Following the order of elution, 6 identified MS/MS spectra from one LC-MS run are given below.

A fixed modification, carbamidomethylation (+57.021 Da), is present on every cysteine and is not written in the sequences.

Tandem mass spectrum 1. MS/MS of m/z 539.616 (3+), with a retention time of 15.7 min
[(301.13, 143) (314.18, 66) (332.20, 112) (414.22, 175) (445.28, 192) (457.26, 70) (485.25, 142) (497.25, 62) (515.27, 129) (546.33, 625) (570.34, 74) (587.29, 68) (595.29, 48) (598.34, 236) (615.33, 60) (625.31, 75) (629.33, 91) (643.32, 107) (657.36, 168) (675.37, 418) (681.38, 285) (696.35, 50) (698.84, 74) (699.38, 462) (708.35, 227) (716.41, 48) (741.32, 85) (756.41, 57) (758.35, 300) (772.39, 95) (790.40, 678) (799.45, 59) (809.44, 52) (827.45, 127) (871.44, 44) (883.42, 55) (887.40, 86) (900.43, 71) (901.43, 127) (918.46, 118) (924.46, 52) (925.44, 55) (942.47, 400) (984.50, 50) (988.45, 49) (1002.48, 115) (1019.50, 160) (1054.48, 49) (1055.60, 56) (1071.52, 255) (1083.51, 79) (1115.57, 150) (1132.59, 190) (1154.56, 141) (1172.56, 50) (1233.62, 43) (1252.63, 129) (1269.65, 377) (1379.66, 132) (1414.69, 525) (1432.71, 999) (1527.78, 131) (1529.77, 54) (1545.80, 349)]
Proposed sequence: AIYHITQDETIQGK (high, 99%)
PTMs: none; Explained intensity: 83%; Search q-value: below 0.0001
Assignments: {"y12+": 1432.71, "y7+": 790.40, "y5+": 546.33, "y12-H2O+": 1414.69, "b6+": 699.38, "y6+": 675.37, "b8+": 942.47, "y11+": 1269.65, "y13+": 1545.80, "b6-H2O+": 681.38, "b9+": 1071.52, "b5+": 598.34, "y12-NH3++": 708.35, "y4+": 445.28, "y10+": 1132.59, "int. IYH": 414.22, "y6-H2O+": 657.36, "y9+": 1019.50, "y10-NH3+": 1115.57, "b4+": 485.25, "b10-H2O+": 1154.56, "y13-H2O+": 1527.78, "y11-NH3+": 1252.63, "int. YHIT": 515.27, "b7+": 827.45, "y8-NH3+": 901.43, "y8+": 918.46, "y9-NH3+": 1002.48, "y3+": 332.20, "b11++": 643.32, "y7-H2O+": 772.39, "b12-NH3++": 698.84, "a5+": 570.34, "a4+": 457.26, "y3-H2O+": 314.18, "a7+": 799.45, "b8-NH3+": 925.44, "b8-H2O+": 924.46, "b7-H2O+": 809.44, "b10+": 1172.56, "b9-NH3+": 1054.48}

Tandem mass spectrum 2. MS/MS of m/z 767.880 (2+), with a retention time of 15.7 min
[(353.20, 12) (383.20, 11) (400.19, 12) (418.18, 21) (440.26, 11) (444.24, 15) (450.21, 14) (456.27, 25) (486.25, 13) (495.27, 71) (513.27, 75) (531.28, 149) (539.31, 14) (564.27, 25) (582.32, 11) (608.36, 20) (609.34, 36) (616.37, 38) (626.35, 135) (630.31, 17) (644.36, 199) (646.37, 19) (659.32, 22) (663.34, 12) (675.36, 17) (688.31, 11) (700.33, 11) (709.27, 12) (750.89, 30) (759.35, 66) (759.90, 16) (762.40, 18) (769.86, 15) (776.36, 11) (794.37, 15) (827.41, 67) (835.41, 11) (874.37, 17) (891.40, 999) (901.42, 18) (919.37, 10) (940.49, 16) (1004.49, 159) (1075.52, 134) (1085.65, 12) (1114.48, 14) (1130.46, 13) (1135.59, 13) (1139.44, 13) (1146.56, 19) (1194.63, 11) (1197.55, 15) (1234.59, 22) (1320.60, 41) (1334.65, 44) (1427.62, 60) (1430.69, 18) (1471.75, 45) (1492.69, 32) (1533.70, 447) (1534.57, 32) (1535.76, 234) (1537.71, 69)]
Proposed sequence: LSTSAALPETNM[Oxidation]QR (fairly high, 90%)
PTMs: oxidation on M12; Explained intensity: 55%; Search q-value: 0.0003
Assignments: {"y7+": 891.40, "b7+": 644.36, "y8+": 1004.49, "b6+": 531.28, "b7-H2O+": 626.35, "y9+": 1075.52, "b6-H2O+": 513.27, "y7-CH4SO+": 827.41, "y12+": 1334.65, "a7+": 616.37, "y12-NH3++": 659.32, "y10+": 1146.56, "y7-NH3+": 874.37, "y8-CH4SO+": 940.49, "y3+": 450.21}

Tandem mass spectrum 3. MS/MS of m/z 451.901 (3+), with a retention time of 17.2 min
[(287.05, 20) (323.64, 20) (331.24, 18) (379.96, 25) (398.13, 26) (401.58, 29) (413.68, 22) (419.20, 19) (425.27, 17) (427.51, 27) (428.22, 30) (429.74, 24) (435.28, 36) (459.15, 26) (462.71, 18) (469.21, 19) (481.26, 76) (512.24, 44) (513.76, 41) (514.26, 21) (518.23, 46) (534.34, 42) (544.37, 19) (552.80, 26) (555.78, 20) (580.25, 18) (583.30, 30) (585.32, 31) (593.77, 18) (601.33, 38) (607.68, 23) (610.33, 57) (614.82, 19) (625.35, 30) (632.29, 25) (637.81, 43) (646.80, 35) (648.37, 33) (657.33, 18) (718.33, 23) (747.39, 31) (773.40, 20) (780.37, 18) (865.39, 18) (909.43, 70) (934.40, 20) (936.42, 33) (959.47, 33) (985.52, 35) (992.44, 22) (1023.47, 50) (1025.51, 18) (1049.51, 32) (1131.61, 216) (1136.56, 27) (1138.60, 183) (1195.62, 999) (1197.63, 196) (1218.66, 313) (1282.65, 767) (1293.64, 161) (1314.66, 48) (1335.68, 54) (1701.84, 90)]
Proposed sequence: ASGIDREM[Oxidation]FALK (high, 99%)
PTMs: oxidation on M8; Explained intensity: 59%; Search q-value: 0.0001
Assignments: {"y10+": 1195.62, "y11+": 1282.65, "y11-CH4SO+": 1218.66, "y10-CH4SO+": 1131.61, "y9+": 1138.60, "b9+": 1023.47, "b9++": 512.24, "b9-CH4SO+": 959.47, "y11+++": 428.22, "y5+": 625.35, "y8+": 1025.51, "y3+": 331.24}

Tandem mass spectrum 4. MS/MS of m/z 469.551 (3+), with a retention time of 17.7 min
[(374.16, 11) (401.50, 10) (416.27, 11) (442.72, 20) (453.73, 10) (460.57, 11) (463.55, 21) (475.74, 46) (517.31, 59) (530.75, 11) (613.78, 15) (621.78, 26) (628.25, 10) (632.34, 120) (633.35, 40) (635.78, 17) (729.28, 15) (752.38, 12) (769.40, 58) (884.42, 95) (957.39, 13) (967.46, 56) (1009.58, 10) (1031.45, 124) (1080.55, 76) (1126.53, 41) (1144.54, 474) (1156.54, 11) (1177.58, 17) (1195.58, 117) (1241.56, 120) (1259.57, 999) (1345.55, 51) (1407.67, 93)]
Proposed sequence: FDLM[Oxidation]DHDTLQR (high, 99%)
PTMs: oxidation on M4; Explained intensity: 86%; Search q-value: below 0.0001
Assignments: {"y10+": 1259.57, "y9+": 1144.54, "y8+": 1031.45, "y10-H2O+": 1241.56, "y5+": 632.34, "y10-CH4SO+": 1195.58, "y7+": 884.42, "y9-CH4SO+": 1080.55, "y4+": 517.31, "y6+": 769.40, "y8-CH4SO+": 967.46, "y9-H2O+": 1126.53, "y10-NH3++": 621.78, "precursor-H2O+++": 463.55, "y7++": 442.72, "y6-NH3+": 752.38, "y3+": 416.27}

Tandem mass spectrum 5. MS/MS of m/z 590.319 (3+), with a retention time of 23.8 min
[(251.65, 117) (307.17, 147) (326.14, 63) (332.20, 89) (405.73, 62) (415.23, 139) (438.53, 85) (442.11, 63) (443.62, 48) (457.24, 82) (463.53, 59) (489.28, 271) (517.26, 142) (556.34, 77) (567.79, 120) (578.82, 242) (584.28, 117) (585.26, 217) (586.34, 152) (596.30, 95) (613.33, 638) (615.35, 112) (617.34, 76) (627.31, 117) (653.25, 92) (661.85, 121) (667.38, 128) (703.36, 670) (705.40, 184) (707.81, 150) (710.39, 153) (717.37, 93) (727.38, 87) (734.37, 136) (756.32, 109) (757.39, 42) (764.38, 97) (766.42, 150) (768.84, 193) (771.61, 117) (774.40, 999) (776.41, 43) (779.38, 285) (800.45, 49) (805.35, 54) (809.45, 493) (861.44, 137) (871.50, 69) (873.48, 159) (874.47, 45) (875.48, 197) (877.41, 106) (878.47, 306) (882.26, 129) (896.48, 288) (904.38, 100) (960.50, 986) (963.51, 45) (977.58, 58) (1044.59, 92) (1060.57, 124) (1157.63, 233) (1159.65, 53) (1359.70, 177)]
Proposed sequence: VAVSQQPVSVAIEADQK (fairly high, 90%)
PTMs: none; Explained intensity: 45%; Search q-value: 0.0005
Assignments: {"y7+": 774.40, "y9+": 960.50, "y6+": 703.36, "b6+": 613.33, "b8+": 809.45, "b9-H2O+": 878.47, "b9+": 896.48, "y11++": 578.82, "y8+": 873.48, "b7+": 710.39, "b6-NH3+": 596.30}

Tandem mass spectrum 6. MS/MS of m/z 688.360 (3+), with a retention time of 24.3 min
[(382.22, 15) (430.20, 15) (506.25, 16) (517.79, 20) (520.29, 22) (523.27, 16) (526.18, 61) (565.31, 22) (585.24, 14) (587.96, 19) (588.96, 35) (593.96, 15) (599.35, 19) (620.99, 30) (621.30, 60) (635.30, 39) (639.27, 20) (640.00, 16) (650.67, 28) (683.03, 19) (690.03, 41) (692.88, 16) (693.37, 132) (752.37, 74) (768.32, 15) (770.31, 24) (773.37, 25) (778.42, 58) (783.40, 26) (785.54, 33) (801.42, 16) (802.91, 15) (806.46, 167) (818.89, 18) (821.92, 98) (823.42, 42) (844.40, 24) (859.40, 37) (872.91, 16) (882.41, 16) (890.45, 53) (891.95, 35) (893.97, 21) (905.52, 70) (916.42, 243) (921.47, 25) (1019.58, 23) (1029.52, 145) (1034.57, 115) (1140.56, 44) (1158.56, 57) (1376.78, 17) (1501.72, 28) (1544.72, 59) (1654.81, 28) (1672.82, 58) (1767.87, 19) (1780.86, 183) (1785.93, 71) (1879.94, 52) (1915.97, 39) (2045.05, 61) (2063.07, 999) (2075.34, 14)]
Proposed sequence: IAVHSGGAIVEIGSHDELMK (high, 99%)
PTMs: none; Explained intensity: 65%; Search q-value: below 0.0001
Assignments: {"precursor+": 2063.07, "y8+": 916.42, "b9+": 806.46, "y9+": 1029.52, "b8+": 693.37, "b11+": 1034.57, "y16++": 821.92, "b18+": 1785.93, "b10+": 905.52, "b17+": 1672.82, "y10+": 1158.56, "y17++": 890.45, "y10-H2O+": 1140.56, "y5+": 635.30, "y7+": 859.40, "y19+++": 650.67, "b17-H2O+": 1654.81, "y4+": 520.29, "b6+": 565.31, "b11++": 517.79, "y9-H2O++": 506.25, "y7++": 430.20, "y17+++": 593.96}

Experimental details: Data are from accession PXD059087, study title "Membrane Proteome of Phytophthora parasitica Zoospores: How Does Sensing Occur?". The sample is from Phytophthora nicotianae. Experimental condition: material: zoospore flagella membrane fraction; time: zoospore stage; medium: V8 liquid medium, then 2% water agar for 7 days, zoospores released in water; extract: membrane-enriched (Mem-PER), SDS-PAGE gel band in-gel tryptic digest. Digestion enzyme: trypsin. The mass spectrometer used for acquisition was timsTOF Pro.